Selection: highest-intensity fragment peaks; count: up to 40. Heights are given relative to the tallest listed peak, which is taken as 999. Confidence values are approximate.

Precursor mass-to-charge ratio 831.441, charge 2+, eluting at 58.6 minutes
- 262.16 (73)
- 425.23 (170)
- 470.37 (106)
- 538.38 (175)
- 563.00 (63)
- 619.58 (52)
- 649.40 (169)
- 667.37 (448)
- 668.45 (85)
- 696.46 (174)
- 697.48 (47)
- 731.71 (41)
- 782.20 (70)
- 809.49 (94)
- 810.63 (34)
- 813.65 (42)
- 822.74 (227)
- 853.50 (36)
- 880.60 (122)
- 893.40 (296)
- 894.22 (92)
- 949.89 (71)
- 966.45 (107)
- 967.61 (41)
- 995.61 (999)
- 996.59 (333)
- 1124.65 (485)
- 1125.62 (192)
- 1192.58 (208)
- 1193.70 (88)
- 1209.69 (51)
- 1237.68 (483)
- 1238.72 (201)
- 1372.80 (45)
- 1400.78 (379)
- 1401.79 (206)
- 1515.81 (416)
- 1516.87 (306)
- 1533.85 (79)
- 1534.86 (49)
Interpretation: SLIRPELADELYDK
Probability: 99%
Other possibilities: n/a
Monoisotopic mass: 1660.8672 Da | Bond coverage: 10 of 13 | Measured neutral mass: 1660.867 Da
Matched peaks:
262.16  y2+
425.23  y3+
470.37  b4+
538.38  y4+
563.00  b10++
619.58  b11++
649.40  y5-H2O+
667.37  y5+
696.46  b6+
697.48  b6+ M+1
731.71  y12++
782.20  y6+
809.49  b7+
810.63  b7+ M+1
822.74  precursor-H2O++
853.50  y7+
880.60  b8+
966.45  y8+
995.61  b9+
996.59  b9+ M+1
1124.65  b10+
1125.62  b10+ M+1
1192.58  y10+
1193.70  y10+ M+1
1209.69  a11+
1237.68  b11+
1238.72  b11+ M+1
1372.80  a12+
1400.78  b12+
1401.79  b12+ M+1
1515.81  b13+
1516.87  b13+ M+1

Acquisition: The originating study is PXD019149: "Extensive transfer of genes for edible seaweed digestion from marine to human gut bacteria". Derived from Bacteroides thetaiotaomicron. Sample details: strain: 3731. Protein digestion was performed with trypsin. The instrument was LTQ Orbitrap Classic, and the fragmentation method was CID. The fragment scans are low resolution (about ±0.5 m/z).